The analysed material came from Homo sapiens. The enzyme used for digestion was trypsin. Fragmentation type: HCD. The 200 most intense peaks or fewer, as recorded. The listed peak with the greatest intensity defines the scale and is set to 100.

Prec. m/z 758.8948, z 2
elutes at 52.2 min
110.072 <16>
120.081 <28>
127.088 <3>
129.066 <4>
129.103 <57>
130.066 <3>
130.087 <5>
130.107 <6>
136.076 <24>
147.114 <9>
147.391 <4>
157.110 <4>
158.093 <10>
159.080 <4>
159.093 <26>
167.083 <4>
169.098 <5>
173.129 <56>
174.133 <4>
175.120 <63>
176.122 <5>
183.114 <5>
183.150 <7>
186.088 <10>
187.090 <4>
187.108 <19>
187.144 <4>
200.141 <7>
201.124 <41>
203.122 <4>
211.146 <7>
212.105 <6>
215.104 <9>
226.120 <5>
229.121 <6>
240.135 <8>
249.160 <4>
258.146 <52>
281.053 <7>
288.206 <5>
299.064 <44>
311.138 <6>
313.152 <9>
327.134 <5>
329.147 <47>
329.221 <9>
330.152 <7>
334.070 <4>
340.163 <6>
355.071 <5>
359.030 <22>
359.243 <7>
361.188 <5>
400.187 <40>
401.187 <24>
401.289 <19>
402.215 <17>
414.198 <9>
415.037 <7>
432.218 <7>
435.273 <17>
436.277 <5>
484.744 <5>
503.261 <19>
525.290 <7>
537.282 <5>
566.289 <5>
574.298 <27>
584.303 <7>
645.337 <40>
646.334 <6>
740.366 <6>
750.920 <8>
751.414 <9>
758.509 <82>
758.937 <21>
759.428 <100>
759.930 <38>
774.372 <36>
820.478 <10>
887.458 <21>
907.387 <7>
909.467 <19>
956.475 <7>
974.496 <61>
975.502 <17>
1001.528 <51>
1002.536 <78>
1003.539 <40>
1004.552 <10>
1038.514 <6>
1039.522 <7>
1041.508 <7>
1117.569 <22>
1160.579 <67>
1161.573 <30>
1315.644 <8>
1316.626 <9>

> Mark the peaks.
175.120 = y1+ +R; 361.188 = y3+ +GE; 432.218 = y4+ +A; 503.261 = y5+ +A; 574.298 = y6+ +A; 645.337 = y7+ +A; 774.372 = y8+ +E; 887.458 = y9+ +L; 974.496 = y10+ +S; 1160.579 = y11+ +W; 201.124 = b2+ +SL; 258.146 = b3+ +G; 157.110 = y1-H2O+; 158.093 = y1-NH3+; 956.475 = y10-H2O+; 183.114 = b2-H2O+; 240.135 = b3-H2O+; 525.290 = b5-H2O+; 173.129 = a2+; 129.066 = internal-AG; 329.147 = internal-AAGE; 159.093 = imm W; 174.133 = a2+ iso1; 176.122 = y1+ iso1; 330.152 = internal-AAGE iso1; 646.334 = y7+ iso1; 975.502 = y10+ iso1; 1161.573 = y11+ iso1

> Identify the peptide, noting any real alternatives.
SLGVWSLEAAAAGER (confidence 0.99)

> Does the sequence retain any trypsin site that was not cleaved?
The peptide contains none.

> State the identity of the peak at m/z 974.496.
The ion y10+ accounts for m/z 974.496: the last 10 residues (SLEAAAAGER), charge 1+.

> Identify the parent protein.
Carbohydrate sulfotransferase 7 (CHST7, Q9NS84), residues 51 to 65.